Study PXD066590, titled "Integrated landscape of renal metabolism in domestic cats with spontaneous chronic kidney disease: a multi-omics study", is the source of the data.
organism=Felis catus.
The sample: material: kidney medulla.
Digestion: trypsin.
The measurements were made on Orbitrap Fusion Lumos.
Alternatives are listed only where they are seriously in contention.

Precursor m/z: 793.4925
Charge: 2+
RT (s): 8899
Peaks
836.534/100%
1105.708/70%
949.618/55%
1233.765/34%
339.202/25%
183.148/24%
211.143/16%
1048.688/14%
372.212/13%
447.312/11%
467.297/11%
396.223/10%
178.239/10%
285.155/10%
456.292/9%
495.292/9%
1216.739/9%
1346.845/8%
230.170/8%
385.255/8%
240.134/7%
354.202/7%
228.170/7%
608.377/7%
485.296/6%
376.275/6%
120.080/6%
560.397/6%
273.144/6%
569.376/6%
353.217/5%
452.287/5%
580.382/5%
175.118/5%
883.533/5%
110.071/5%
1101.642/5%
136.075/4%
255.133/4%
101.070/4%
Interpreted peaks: [(101.070, "imm Q"), (175.118, "y1"), (183.148, "int PL-CO"), (211.143, "int PL"), (240.134, "b3"), (285.155, "int QGV"), (339.202, "int PLQ"), (353.217, "b4"), (385.255, "y3"), (396.223, "int PLQG"), (452.287, "int PGLLA"), (456.292, "y4"), (495.292, "int PLQGV"), (569.376, "y5"), (608.377, "int PLQGVL"), (836.534, "y8"), (949.618, "y9"), (1048.688, "y10"), (1105.708, "y11"), (1216.739, "y12-NH3"), (1233.765, "y12"), (1346.845, "y13")]
Rank 1: AAPLQGVLPGLLAPLR - almost certain, 99%
Formula: C74H128N20O18
Precursor error: -0.7 ppm
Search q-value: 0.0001
Source protein: Collagen type VI alpha 3 chain (COL6A3, A0ABI7X184)
Position in protein: 404-419
Protein's organism: Felis catus